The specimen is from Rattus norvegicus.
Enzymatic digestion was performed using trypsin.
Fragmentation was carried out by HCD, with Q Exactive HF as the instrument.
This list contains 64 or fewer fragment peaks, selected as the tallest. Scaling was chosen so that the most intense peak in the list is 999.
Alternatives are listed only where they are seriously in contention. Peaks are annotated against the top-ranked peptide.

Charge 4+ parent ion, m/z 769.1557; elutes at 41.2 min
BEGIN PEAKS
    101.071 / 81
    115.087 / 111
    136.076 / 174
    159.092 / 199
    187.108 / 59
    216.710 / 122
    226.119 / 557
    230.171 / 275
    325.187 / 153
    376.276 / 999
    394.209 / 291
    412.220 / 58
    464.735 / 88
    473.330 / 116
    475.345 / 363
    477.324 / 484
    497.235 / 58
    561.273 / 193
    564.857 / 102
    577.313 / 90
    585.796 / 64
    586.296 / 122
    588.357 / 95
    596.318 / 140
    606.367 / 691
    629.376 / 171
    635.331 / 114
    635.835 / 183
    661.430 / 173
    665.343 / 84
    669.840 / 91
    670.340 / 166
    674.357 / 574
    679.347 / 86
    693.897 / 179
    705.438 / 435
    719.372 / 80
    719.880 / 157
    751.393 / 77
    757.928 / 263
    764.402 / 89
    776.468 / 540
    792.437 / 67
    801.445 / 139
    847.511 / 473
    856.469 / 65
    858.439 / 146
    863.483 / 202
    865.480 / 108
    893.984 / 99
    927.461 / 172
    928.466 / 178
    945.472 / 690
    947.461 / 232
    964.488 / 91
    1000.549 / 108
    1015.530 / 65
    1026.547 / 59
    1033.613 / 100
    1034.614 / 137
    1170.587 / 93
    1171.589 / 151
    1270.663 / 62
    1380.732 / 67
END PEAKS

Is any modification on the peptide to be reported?
Yes, it bears a TMT 6/10/11-plex tag on the N-terminus, a TMT 6/10/11-plex tag on K1 and a TMT 6/10/11-plex tag on K21.

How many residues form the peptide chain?
Its length is 21 residues.

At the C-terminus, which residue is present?
Lysine (K)

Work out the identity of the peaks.
376.276 y1 +K(tmt)
475.345 y2 +V
661.430 y3 +W
863.483 y5 +SD
1026.547 y6 +Y
564.857 b6^2
629.376 b7^2 +E
693.897 b8^2 +E
757.928 b9^2 +Q
801.445 b10^2 +S
865.480 b11^2 +Q
893.984 b12^2 +G
792.437 b10-18^2
856.469 b11-18^2
1015.530 b15-18^2
101.071 Imm-Q
136.076 Imm-Y
159.092 Imm-W
230.171 whole tag

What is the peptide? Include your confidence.
(tmt)-K(tmt)VAELEEEQSQGSSSYSDWVK(tmt)
Est. probability: 0.99
Further peaks fit a co-eluting peptide: (tmt)-SEDLPSSPQVSVAAVETK(tmt) (3+, m/z 768.09): y2 477.324, b3 561.273, y3 606.367, b4 674.357, y4 705.438, y5 776.468, y6 847.511, b6 858.439, b7 945.472, y8 1033.613, b9 1170.587